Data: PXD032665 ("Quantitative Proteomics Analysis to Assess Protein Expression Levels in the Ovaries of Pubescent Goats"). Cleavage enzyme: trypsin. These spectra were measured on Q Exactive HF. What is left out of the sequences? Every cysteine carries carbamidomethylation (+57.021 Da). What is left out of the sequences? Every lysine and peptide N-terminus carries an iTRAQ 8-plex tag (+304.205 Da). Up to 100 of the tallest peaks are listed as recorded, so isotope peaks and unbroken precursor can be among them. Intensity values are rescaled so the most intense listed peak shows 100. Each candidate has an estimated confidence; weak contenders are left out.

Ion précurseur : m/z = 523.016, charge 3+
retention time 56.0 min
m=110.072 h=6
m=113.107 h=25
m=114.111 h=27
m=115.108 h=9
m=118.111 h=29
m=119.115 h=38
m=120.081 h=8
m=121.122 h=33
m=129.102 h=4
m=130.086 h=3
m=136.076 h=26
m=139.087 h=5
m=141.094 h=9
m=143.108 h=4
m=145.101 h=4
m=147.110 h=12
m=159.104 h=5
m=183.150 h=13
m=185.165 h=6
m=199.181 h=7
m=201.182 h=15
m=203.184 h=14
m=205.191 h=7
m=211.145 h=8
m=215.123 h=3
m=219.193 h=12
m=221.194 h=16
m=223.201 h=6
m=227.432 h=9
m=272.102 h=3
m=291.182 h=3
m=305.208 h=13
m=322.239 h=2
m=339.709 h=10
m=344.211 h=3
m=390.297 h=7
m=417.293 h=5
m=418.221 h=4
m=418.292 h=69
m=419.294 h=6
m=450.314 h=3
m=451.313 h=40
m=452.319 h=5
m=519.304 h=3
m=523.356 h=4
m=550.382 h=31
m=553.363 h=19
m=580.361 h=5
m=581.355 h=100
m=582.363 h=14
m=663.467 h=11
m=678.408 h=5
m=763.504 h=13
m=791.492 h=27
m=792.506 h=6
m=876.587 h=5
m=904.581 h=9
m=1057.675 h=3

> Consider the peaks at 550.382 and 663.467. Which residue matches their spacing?
The spacing of 113.085 matches leucine or isoleucine (L/I), whose residue mass is 113.084.

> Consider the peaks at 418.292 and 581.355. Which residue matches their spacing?
The spacing of 163.063 matches tyrosine (Y), whose residue mass is 163.063.

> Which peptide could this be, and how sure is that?
LYPILLVK, probability 99%

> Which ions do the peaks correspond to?
113.11 -> tag reporter, 114.11 -> tag reporter, 115.11 -> tag reporter, 118.11 -> tag reporter, 119.12 -> tag reporter, 121.12 -> tag reporter, 136.08 -> Y immonium, 305.21 -> whole tag, 390.30 -> a1, 418.29 -> b1, 419.29 -> b1 iso1, 451.31 -> y1, 452.32 -> y1 iso1, 550.38 -> y2, 553.36 -> a2, 581.36 -> b2, 582.36 -> b2 iso1, 663.47 -> y3, 678.41 -> b3, 791.49 -> b4, 904.58 -> b5

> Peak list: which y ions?
y1, y2 and y3.

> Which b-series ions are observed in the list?
b1, b2, b3, b4 and b5.

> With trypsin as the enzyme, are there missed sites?
No missed sites.